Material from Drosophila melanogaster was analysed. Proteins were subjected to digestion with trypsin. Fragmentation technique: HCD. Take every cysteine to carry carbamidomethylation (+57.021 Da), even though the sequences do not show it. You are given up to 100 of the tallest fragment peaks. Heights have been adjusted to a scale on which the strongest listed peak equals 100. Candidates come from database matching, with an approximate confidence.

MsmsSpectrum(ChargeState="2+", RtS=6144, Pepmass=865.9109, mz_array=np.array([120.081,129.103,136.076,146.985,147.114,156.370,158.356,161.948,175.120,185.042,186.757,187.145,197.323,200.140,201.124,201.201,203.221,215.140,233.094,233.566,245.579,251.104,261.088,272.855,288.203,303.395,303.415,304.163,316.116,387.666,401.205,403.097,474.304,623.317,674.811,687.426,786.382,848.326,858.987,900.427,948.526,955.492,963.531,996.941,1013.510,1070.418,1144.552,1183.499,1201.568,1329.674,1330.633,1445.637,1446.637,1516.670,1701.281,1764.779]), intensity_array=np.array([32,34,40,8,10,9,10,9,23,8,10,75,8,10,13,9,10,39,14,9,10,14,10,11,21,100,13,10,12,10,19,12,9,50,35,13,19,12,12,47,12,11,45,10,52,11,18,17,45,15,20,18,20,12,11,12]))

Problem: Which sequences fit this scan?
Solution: TLADEGMLNYPYSTR
Chance of being right: 99%

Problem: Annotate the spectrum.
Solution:
mz,ion
187.15,a2
1013.51,y8
623.32,y5
900.43,y7
1201.57,y10
136.08,imm Y
215.14,b2
175.12,y1
1446.64,y12 iso1
786.38,y6
401.21,b4
1144.55,y9
1445.64,y12
251.10,internal YS
233.09,internal YS-H2O
1516.67,y13
316.12,internal ADE

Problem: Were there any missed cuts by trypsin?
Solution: None.

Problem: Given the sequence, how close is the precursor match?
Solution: The deviation from the calculated m/z of 865.9063 is +5.3 ppm.